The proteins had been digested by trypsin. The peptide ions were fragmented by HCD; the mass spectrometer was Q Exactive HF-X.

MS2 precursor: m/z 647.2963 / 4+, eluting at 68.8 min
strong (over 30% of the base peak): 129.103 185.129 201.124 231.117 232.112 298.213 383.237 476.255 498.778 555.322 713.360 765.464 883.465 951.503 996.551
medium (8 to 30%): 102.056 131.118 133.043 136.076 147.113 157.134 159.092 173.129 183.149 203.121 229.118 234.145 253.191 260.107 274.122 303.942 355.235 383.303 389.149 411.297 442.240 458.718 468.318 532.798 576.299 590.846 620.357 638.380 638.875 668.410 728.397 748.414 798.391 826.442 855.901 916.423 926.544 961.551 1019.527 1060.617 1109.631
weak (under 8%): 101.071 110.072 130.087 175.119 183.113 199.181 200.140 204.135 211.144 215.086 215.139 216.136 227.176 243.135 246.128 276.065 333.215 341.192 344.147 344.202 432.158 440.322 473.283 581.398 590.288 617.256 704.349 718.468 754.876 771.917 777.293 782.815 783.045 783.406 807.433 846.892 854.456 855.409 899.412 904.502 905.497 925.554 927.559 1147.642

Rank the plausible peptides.
C[+57.0215]VELDC[+57.0215]WDGKGEDQEPIITHGK
How sure: 0.99
Could also be: none

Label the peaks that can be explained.
101.071: immonium Q; 102.056: immonium E; 110.072: immonium H; 129.103: y1-H2O; 130.087: y1-NH3; 133.043: a1; 147.113: y1; 159.092: immonium W; 204.135: y2; 232.112: a2; 260.107: b2; 341.192: y3; 383.237: y7++; 389.149: b3; 442.240: y4; 555.322: y5; 617.256: b5; 668.410: y6; 765.464: y7; 777.293: b6; 782.815: b13++
Apparently also in the isolation window: LAILGIHNEVSK [z=2] - 185.129: b2; 234.145: y2; 298.213: b3; 333.215: y3; 411.297: b4; 468.318: b5; 576.299: y5; 713.360: y6; 826.442: y7; 883.465: y8; 961.551: b9; 996.551: y9; 1060.617: b10; 1109.631: y10; 1147.642: b11